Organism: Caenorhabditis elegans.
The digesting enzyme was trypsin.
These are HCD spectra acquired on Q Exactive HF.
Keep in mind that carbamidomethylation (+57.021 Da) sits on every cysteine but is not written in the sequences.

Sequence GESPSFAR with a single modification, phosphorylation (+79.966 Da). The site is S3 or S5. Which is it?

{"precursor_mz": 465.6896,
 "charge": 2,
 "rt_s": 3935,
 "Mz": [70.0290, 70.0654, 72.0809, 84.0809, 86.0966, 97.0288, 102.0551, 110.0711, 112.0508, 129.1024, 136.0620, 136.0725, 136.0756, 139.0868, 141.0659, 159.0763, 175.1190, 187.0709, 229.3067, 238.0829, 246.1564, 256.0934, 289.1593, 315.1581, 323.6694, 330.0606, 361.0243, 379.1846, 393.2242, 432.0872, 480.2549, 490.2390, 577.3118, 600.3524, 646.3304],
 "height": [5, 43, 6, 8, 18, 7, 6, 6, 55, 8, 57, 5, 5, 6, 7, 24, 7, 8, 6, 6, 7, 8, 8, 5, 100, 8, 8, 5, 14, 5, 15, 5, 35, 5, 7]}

The peptide is GES[Phospho]PSFAR, with the modification on S3. Modification at S3 explains y5++ at 289.1593, y4 at 480.2549 and y5 at 577.3118; modification at S5 does not.

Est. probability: 0.99
Ion assignments: 70.0654 imm P, 102.0551 imm E, 159.0763 a2, 175.1190 y1, 187.0709 b2, 246.1564 y2, 256.0934 b3-H3PO4, 289.1593 y5++, 323.6694 y6-H3PO4++, 393.2242 y3, 480.2549 y4, 577.3118 y5, 646.3304 y6-H3PO4